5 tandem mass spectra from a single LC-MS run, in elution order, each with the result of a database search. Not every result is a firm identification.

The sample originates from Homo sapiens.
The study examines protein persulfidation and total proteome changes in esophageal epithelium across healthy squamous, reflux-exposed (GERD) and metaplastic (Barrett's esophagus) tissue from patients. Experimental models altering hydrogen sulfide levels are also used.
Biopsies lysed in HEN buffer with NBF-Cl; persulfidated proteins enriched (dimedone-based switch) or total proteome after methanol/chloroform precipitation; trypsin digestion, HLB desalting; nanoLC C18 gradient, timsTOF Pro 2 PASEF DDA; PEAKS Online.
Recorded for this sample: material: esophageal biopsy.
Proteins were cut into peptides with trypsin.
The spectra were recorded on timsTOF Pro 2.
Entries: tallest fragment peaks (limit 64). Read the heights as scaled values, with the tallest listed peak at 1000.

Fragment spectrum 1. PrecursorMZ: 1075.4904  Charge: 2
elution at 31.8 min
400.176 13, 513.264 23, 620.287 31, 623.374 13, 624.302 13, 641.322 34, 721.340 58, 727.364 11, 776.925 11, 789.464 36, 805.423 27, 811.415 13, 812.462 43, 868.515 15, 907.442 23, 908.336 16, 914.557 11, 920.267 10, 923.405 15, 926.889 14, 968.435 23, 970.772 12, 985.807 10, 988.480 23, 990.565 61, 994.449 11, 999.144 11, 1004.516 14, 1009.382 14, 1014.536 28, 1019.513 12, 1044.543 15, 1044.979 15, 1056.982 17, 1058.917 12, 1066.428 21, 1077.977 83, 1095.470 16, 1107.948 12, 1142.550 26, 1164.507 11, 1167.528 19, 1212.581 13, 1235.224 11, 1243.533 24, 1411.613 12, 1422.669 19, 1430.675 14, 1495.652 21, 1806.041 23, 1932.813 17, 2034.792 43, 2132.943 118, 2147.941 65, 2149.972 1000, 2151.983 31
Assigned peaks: nothing assigned
Rank 1: not identified

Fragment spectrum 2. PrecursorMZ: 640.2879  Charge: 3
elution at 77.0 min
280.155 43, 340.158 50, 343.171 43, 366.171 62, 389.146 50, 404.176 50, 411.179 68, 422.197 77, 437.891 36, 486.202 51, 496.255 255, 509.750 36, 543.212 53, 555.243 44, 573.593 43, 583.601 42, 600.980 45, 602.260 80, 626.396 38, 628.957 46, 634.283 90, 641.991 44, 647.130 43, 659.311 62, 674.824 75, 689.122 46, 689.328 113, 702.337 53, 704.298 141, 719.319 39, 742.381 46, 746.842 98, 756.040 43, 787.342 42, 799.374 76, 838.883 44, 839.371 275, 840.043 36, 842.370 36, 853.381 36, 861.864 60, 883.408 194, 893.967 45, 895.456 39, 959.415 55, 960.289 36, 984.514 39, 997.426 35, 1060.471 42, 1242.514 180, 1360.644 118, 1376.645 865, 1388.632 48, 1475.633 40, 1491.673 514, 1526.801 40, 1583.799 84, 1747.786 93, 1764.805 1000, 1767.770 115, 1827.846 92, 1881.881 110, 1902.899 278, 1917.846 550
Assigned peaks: nothing assigned
Rank 1: no peptide assigned

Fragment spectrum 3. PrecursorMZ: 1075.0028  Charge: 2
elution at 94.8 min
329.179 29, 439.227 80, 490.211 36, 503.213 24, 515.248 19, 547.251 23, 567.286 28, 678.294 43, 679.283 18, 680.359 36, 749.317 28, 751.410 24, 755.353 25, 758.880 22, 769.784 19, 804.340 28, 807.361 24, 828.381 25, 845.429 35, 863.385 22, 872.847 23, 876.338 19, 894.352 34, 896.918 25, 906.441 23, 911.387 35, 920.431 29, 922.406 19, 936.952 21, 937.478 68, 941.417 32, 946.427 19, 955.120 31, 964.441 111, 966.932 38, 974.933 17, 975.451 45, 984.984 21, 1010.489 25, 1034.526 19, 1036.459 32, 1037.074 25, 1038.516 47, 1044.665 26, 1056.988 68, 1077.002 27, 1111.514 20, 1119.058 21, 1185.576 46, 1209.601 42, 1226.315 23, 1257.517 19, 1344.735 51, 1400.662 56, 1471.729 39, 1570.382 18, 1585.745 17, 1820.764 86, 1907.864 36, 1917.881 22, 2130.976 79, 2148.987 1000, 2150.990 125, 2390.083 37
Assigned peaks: 329.179 is b3, 439.227 is y3, 547.251 is b4, 567.286 is y4, 678.294 is b5, 680.359 is y5, 749.317 is b6, 751.410 is y6, 863.385 is b8, 920.431 is y8-NH3, 937.478 is y8, 946.427 is b9-H2O, 974.933 is y17++, 1038.516 is y9, 1185.576 is y10, 1400.662 is y13, 1471.729 is y14, 1585.745 is y15-NH3, 2148.987 is parent
Rank 1: SLQW(diox)MAGGTFTGEALQYTR
P(correct): 80%
Other contenders: SLQWM(diox)AGGTFTGEALQYTR (10%)
The site of the modification is ambiguous.

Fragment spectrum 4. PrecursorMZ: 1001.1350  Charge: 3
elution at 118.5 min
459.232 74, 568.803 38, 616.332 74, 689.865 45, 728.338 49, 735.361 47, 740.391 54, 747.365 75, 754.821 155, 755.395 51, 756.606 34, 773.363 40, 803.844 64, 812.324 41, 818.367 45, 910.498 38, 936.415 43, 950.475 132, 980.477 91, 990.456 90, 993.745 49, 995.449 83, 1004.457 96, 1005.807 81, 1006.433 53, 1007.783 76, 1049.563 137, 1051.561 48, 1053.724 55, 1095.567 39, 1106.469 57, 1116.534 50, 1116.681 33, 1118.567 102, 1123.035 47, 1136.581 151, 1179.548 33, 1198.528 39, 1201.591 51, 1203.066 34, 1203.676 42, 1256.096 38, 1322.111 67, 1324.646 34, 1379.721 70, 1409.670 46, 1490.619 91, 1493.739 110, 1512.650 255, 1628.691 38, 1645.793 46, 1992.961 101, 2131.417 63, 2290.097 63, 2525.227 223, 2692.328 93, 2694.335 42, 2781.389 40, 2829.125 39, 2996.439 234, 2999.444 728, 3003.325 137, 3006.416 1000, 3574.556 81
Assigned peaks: 459.232 is y3-H2O, 568.803 is b10++, 616.332 is b11-H2O++, 689.865 is b12++, 747.365 is b13++, 754.821 is y12++, 812.324 is y13++, 950.475 is b8, 995.449 is parent-NH3+++, 1049.563 is b9, 1118.567 is b10-H2O, 1136.581 is b10, 1490.619 is y12-H2O, 1493.739 is b13
Rank 1: SFIKDYPVVSIEDPFDQDDWGAW(ox)QK
P(correct): 15%
Other contenders: SFIKDYPVVSIEDPFDQDDW(ox)GAWQK (10%)
The site of the modification is ambiguous.

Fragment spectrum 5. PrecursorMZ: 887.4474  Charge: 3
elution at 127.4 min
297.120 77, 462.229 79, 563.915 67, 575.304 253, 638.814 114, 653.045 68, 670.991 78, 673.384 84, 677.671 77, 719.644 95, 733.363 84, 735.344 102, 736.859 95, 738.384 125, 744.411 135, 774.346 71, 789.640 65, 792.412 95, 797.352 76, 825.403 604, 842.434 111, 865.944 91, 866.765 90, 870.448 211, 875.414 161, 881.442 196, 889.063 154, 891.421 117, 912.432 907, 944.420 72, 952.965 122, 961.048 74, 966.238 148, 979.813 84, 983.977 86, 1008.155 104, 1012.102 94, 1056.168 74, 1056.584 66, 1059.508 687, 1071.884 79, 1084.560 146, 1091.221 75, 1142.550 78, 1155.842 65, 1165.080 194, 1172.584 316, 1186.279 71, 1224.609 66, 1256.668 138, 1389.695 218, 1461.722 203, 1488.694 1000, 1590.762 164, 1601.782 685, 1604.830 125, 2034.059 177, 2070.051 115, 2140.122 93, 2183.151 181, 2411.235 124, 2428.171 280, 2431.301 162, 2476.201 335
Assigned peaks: 462.229 is y4, 575.304 is y5, 738.384 is y6, 792.412 is b14-H2O++, 825.403 is y7, 865.944 is b15-H2O++, 870.448 is b8, 881.442 is parent-H2O+++, 912.432 is y8, 952.965 is b17-H2O++, 1059.508 is y9, 1172.584 is y10, 1488.694 is b13, 1601.782 is b14
Rank 1: GQFQGRPVSVW(diox)DVLFSSYLSEAR
P(correct): 35%